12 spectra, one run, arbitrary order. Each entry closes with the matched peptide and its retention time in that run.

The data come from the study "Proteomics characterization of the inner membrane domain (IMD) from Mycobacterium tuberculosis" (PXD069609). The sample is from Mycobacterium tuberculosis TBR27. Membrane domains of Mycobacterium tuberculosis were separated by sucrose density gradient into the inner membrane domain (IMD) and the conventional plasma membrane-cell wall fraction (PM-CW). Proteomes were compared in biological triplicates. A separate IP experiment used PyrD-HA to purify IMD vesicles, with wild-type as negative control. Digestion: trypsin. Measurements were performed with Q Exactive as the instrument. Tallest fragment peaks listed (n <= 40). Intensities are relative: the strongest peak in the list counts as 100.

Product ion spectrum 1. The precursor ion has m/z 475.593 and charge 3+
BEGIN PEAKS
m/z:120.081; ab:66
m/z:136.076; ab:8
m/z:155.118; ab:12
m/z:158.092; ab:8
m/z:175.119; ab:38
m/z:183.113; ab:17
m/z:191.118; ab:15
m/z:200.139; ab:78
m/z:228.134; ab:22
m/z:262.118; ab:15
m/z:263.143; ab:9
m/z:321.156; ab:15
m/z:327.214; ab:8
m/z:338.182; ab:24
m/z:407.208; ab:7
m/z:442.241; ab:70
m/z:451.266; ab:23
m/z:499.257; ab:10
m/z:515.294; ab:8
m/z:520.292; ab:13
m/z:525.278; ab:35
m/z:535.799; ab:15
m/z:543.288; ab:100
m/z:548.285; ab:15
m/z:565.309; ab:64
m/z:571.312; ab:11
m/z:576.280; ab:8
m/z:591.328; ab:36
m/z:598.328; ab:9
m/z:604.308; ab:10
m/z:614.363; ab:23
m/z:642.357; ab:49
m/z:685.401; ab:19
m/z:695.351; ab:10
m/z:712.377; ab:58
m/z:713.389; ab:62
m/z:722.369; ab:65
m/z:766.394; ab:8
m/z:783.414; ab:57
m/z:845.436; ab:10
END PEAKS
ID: RGLDTVAFNIYR - confident
Fragment matches:
120.081  immonium F
136.076  immonium Y
158.092  y1-NH3+
175.119  y1+
200.139  internal NI-CO
228.134  internal NI
262.118  internal FN
263.143  b5-H2O++
321.156  y2-NH3+
327.214  b3+
338.182  y2+
442.241  b4+
451.266  y3+
515.294  a5+
525.278  b5-H2O+
543.288  b5+
548.285  y4-NH3+
565.309  y4+
614.363  a6+
642.357  b6+
685.401  a7+
695.351  y5-NH3+
712.377  y5+
713.389  b7+
766.394  y6-NH3+
783.414  y6+
RT (min): 55.0

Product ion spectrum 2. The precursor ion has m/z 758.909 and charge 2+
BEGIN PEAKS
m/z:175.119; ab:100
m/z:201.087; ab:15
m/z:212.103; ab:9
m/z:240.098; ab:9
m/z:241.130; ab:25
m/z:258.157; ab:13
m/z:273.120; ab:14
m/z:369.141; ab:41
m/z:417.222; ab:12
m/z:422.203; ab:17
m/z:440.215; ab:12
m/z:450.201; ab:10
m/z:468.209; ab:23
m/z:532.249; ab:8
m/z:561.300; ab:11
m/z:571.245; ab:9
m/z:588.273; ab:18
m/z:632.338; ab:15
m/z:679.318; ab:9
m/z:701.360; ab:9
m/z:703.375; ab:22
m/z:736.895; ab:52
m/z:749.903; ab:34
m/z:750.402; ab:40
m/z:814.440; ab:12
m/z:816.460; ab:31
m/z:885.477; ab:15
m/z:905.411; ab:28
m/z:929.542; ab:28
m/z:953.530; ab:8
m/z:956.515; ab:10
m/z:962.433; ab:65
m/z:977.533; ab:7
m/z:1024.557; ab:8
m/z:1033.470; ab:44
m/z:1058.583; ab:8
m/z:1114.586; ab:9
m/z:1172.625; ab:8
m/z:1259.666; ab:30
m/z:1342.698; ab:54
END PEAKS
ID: TRSNEILAATGIDR - confident
Fragment matches:
175.119  y1+
241.130  b2-NH3+
258.157  b2+
273.120  y2-NH3+
561.300  y5+
571.245  b5-NH3+
588.273  b5+
632.338  y6+
701.360  b6+
703.375  y7+
749.903  p-H2O++
750.402  p-NH3++
814.440  b7+
816.460  y8+
885.477  b8+
929.542  y9+
956.515  b9+
1058.583  y10+
1114.586  b11+
1172.625  y11+
1259.666  y12+
1342.698  b13+
RT (min): 44.4

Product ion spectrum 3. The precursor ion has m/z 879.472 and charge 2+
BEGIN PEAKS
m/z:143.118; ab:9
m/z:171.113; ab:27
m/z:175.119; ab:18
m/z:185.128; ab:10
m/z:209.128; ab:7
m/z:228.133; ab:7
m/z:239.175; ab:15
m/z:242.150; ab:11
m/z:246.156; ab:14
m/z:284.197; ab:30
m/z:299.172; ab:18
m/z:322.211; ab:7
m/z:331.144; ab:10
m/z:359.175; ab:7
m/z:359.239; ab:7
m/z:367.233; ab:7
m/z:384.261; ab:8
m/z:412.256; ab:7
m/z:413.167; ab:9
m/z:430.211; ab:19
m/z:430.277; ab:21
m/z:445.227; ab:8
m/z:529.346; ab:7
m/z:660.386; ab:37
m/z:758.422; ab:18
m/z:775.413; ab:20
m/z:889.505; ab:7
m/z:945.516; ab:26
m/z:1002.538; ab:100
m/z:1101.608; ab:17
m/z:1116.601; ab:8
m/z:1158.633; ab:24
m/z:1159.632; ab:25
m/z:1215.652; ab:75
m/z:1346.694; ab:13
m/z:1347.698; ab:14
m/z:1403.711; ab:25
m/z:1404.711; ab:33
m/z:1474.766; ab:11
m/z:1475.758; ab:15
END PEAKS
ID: VAIAGMGGVGGIDMVALAR - confident
Fragment matches:
143.118  a2+
171.113  b2+
175.119  y1+
185.128  internal AI
228.133  internal GGI
242.150  internal IAG
246.156  y2+
284.197  b3+
359.239  y3+
384.261  a5+
412.256  b5+
430.277  y4+
529.346  y5+
660.386  y6+
775.413  y7+
945.516  y9+
1002.538  y10+
1101.608  y11+
1158.633  y12+
1159.632  y12+ isotope
1215.652  y13+
1346.694  y14+
1347.698  y14+ isotope
1403.711  y15+
1404.711  y15+ isotope
RT (min): 71.7

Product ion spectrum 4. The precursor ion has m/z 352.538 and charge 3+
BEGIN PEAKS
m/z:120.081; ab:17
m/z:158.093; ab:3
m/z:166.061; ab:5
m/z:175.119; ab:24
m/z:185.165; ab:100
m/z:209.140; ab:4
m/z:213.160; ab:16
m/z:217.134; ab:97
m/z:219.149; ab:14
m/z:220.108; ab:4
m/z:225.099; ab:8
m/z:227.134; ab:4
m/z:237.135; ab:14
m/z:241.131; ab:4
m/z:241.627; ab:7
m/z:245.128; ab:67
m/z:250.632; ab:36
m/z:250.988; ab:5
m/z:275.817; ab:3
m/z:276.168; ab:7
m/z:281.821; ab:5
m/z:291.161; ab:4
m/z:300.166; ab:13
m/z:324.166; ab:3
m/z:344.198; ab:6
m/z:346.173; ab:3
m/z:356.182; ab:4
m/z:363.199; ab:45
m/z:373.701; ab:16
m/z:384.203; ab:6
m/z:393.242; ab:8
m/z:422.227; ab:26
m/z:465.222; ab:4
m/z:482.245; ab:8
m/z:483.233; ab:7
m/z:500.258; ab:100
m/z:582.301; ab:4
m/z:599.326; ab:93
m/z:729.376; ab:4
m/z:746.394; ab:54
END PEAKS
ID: VLPFVHSTR - confident
Fragment matches:
120.081  immonium F
158.093  y1-NH3+
175.119  y1+
185.165  a2+
209.140  internal VH-CO
213.160  b2+
217.134  internal PF-CO
225.099  internal HS
237.135  internal VH
241.627  y4-H2O++
245.128  internal PF
250.632  y4++
276.168  y2+
281.821  y7+++
291.161  y5-H2O++
300.166  y5++
324.166  internal VHS
344.198  internal PFV
346.173  y3-NH3+
363.199  y3+
373.701  y6++
384.203  internal FVH
422.227  y7++
482.245  y4-H2O+
483.233  y4-NH3+
500.258  y4+
582.301  y5-NH3+
599.326  y5+
746.394  y6+
RT (min): 41.3

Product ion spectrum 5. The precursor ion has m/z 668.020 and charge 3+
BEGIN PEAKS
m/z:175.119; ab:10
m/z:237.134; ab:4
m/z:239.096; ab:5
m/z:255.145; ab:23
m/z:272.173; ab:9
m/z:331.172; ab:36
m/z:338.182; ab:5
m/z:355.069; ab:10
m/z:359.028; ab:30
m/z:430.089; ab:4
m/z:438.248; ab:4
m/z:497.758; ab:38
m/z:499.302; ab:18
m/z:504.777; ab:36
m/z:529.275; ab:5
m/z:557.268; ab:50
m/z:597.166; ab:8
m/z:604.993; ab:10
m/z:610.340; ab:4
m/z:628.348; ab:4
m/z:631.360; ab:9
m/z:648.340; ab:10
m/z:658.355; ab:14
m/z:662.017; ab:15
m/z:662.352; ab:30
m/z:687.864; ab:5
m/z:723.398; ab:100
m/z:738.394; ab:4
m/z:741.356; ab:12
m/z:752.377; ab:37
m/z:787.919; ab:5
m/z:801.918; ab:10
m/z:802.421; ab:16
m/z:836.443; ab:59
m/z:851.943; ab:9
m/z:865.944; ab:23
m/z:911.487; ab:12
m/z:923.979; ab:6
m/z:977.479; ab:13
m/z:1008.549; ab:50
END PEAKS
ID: SSRPEPSPRPPSVEVQPR - confident
Fragment matches:
175.119  y1+
255.145  y2-NH3+
272.173  y2+
331.172  b3+
438.248  internal PSPR
497.758  b9++
499.302  y4+
504.777  y9++
529.275  a5+
557.268  b5+
610.340  y5-H2O+
628.348  y5+
631.360  y11++
662.017  p-H2O+++
662.352  p-NH3+++
687.864  b13++
723.398  y13++
741.356  b7+
752.377  b14++
787.919  y14++
801.918  b15++
802.421  b15++ isotope
836.443  y15++
865.944  b16++
911.487  y8+
977.479  b9-NH3+
1008.549  y9+
RT (min): 31.4

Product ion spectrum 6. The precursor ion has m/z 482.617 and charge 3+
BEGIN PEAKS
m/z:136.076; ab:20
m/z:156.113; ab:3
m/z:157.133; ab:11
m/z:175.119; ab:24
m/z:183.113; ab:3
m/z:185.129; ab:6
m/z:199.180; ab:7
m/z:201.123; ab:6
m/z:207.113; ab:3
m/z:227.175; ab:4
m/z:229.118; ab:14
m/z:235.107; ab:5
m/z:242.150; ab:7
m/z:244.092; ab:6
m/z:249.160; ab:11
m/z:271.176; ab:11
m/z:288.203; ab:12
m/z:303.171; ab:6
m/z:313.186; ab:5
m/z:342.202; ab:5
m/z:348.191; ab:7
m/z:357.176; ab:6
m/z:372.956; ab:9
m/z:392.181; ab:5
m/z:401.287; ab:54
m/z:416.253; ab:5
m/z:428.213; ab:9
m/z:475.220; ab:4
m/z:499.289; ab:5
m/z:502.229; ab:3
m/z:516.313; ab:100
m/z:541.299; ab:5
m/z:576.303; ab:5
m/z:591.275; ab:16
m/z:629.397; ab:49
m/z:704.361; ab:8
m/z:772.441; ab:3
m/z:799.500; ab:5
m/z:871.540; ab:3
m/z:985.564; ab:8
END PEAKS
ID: LAYIDAGLIDLIR - confident
Fragment matches:
136.076  immonium Y
157.133  a2+
175.119  y1+
185.129  b2+
199.180  internal LI-CO
201.123  internal ID-CO
207.113  internal AY-CO
227.175  internal LI
229.118  internal ID
235.107  internal AY
242.150  internal AGL
244.092  internal DAG
271.176  y2-NH3+
288.203  y2+
342.202  internal LID
348.191  b3+
357.176  internal IDAG
392.181  internal YID
401.287  y3+
499.289  y4-NH3+
516.313  y4+
576.303  b5+
629.397  y5+
704.361  b7+
799.500  y7+
985.564  y9+
RT (min): 82.9

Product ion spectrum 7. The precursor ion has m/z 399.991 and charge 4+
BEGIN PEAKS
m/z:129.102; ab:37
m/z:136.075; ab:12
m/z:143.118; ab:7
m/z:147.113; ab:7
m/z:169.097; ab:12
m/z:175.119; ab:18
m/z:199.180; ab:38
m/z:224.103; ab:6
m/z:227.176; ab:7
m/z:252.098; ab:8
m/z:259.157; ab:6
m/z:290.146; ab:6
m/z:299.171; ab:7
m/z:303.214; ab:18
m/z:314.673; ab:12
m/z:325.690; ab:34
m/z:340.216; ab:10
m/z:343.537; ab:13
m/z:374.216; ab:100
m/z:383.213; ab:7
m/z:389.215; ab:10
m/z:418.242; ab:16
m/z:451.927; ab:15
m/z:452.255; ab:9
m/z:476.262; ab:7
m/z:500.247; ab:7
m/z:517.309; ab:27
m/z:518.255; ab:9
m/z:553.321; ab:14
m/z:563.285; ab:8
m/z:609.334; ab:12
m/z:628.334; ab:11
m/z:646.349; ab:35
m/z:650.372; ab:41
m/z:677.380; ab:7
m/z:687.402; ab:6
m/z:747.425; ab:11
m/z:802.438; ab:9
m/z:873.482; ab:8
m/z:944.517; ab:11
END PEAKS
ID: LIQGLKAAGVEVDRK - confident
Fragment matches:
129.102  y1-H2O+
147.113  y1+
199.180  a2+
227.176  b2+
259.157  y4++
299.171  internal IQG
303.214  y2+
314.673  y5-H2O++
418.242  y3+
500.247  internal EVDR
517.309  y4+
628.334  y5-H2O+
646.349  y5+
677.380  y13-NH3++
802.438  y7+
873.482  y8+
944.517  y9+
Further peaks fit a co-eluting peptide: DGPAIPPGIHAR, charge 3, m/z 400.89; its peaks: y1+ 175.119, y3+ 383.213, y5+ 553.321, y6+ 650.372, y7+ 747.425
RT (min): 38.7

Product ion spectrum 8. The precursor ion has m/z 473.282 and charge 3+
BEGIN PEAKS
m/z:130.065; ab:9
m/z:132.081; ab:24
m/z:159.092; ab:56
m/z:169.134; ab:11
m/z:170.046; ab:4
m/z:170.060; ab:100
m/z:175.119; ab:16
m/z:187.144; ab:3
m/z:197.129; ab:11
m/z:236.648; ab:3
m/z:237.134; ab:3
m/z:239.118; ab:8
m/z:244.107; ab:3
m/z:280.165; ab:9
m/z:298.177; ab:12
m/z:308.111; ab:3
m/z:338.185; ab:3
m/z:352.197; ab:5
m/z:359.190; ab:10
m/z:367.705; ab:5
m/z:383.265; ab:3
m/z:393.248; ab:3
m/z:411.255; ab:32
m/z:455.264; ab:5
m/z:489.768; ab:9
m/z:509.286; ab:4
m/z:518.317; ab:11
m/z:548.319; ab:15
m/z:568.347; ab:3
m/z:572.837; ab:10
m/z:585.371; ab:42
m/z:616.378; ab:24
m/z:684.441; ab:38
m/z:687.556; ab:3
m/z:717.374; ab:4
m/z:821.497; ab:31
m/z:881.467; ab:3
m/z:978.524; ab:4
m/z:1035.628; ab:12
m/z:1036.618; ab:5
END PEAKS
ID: WPVTLHVLPTVR - confident
Fragment matches:
159.092  immonium W
169.134  internal PV-CO
175.119  y1+
197.129  internal PV
236.648  y4++
237.134  internal HV
280.165  internal PVT-H2O
298.177  internal PVT
352.197  internal TLH
367.705  b6++
411.255  y7++
455.264  y4-NH3+
518.317  y9++
548.319  internal PVTLH
568.347  y5-NH3+
572.837  b10++
585.371  y5+
616.378  y11++
684.441  y6+
821.497  y7+
1035.628  y9+
1036.618  y9+ isotope
RT (min): 62.9

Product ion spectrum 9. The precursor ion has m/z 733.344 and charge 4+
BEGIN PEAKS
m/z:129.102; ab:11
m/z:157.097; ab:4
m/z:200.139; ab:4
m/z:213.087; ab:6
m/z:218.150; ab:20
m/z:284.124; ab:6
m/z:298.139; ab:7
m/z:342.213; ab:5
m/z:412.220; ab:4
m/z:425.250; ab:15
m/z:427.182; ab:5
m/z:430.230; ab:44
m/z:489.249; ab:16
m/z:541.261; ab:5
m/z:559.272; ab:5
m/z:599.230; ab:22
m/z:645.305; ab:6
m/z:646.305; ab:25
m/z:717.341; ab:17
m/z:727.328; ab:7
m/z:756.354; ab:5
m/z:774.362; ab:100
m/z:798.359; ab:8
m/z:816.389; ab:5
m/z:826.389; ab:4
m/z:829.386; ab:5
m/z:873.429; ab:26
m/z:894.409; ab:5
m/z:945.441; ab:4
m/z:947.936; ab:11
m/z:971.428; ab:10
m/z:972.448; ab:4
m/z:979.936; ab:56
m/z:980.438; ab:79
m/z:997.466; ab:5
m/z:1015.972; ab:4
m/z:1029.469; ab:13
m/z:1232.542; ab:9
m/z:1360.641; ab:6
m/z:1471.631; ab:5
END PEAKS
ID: KAAAM(ox)PTEESEAKPAEEGDVVGASEPDAK - confident
Fragment matches:
129.102  y1-H2O+
157.097  internal VG
200.139  b2+
213.087  internal PD
218.150  y2+
284.124  internal PDA
298.139  internal PAE
342.213  b4+
412.220  y4-H2O+
425.250  b5-CH4SO+
427.182  internal PAEE
430.230  y4+
489.249  b5+
541.261  y5-H2O+
559.272  y5+
599.230  internal PAEEGD
646.305  y6+
717.341  y7+
756.354  y8-H2O+
774.362  y8+
816.389  b8+
829.386  b16++
873.429  y9+
945.441  b9+
971.428  b19-NH3++
979.936  b19++
980.438  b19++ isotope
1029.469  b20++
1232.542  b12+
1360.641  b13+
RT (min): 30.8

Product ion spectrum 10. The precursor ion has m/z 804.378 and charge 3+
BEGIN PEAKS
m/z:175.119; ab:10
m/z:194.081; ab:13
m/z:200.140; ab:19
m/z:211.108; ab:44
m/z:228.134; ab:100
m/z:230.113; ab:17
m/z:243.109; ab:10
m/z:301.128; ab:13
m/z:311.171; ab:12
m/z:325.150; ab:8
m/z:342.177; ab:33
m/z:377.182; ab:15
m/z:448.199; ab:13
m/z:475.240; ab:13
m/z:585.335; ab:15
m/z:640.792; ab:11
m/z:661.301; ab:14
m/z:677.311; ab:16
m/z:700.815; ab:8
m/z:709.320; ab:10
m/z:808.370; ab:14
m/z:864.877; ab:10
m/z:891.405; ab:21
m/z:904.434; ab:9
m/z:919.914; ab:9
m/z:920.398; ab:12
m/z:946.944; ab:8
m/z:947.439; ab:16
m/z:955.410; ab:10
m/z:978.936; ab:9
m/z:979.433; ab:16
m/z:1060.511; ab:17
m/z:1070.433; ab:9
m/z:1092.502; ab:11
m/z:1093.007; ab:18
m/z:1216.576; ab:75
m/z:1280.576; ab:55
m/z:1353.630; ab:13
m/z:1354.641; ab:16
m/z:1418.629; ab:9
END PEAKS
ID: VQNLTQFYHPLDM(ox)FGEWNR - confident
Fragment matches:
175.119  y1+
200.140  a2+
211.108  b2-NH3+
228.134  b2+
230.113  internal TQ
243.109  internal QN
301.128  internal YH
325.150  b3-NH3+
342.177  b3+
377.182  internal TQF
448.199  internal FYH
475.240  y3+
640.792  y10++
661.301  y5+
677.311  y11-CH4SO++
700.815  y11-NH3++
709.320  y11++
808.370  y6+
891.405  y7-CH4SO+
904.434  b15++
919.914  y14-NH3++
946.944  y15-CH4SO++
947.439  y15-CH4SO++ isotope
955.410  y7+
978.936  y15++
979.433  y15++ isotope
1060.511  y17-CH4SO++
1070.433  y8+
1092.502  y17++
1093.007  y17++ isotope
1216.576  y10-CH4SO+
1280.576  y10+
1353.630  y11-CH4SO+
1354.641  y11-CH4SO+ isotope
RT (min): 69.4

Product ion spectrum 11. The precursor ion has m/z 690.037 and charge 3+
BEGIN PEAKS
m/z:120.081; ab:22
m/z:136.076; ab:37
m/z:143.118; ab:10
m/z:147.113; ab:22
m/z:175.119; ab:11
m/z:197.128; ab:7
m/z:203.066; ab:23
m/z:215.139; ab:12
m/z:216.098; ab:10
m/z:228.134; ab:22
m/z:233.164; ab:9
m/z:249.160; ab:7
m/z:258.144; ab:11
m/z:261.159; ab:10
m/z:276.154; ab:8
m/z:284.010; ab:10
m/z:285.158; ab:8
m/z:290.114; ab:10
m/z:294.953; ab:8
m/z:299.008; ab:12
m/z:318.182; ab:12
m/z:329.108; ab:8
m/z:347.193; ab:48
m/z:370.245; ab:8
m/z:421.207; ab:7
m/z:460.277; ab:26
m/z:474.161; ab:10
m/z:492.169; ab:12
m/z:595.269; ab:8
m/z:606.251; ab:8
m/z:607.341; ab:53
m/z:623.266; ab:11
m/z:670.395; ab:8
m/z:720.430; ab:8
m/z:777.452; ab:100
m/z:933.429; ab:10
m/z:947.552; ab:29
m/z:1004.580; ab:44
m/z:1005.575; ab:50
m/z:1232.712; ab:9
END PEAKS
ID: SDGSYIITGGLGGLGLFLAEK - confident
Fragment matches:
120.081  immonium F
136.076  immonium Y
147.113  y1+
197.128  internal IT-H2O
203.066  b2+
215.139  internal IT
216.098  internal TGG
228.134  internal GGL
233.164  internal LF-CO
258.144  y2-H2O+
261.159  internal LF
276.154  y2+
285.158  internal GGLG
318.182  internal GLF
329.108  b4-H2O+
347.193  y3+
421.207  internal GSYI
460.277  y4+
492.169  b5-H2O+
595.269  a6+
607.341  y5+
623.266  b6+
720.430  y6+
777.452  y7+
933.429  b10-H2O+
947.552  y9+
1004.580  y10+
1005.575  y10+ isotope
RT (min): 88.9

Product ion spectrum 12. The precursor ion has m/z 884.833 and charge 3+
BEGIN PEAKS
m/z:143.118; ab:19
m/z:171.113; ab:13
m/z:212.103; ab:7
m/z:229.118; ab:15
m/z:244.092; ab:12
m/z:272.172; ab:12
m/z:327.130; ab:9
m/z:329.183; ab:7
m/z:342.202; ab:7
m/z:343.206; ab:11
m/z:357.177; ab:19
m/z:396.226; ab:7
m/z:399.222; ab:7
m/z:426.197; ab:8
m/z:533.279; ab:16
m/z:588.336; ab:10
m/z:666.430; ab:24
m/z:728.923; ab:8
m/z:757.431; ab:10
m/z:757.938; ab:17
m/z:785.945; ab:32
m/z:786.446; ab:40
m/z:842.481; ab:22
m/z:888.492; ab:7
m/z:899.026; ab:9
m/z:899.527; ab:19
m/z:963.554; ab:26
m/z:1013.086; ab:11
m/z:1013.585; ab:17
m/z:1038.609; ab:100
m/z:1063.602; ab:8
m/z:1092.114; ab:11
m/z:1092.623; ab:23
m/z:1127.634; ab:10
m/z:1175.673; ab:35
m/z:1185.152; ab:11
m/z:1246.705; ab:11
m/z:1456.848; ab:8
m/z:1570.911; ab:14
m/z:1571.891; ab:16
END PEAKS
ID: GLIDAGTVELLGGPLAHPFQPLLAPR - confident
Fragment matches:
143.118  a2+
171.113  b2+
212.103  internal GGP
229.118  internal ID
244.092  internal DAG
272.172  y2+
329.183  internal AGTV
342.202  internal LID
343.206  y3+
357.177  internal IDAG
399.222  b4+
588.336  y10++
666.430  y6+
728.923  y13++
757.431  y14++
757.938  y14++ isotope
785.945  y15++
786.446  y15++ isotope
842.481  y16++
899.026  y17++
899.527  y17++ isotope
963.554  y18++
1013.086  y19++
1013.585  y19++ isotope
1038.609  y9+
1063.602  y20++
1092.114  y21++
1092.623  y21++ isotope
1127.634  y22++
1175.673  y10+
1185.152  y23++
1246.705  y11+
1456.848  y13+
1570.911  y15+
1571.891  y15+ isotope
RT (min): 87.9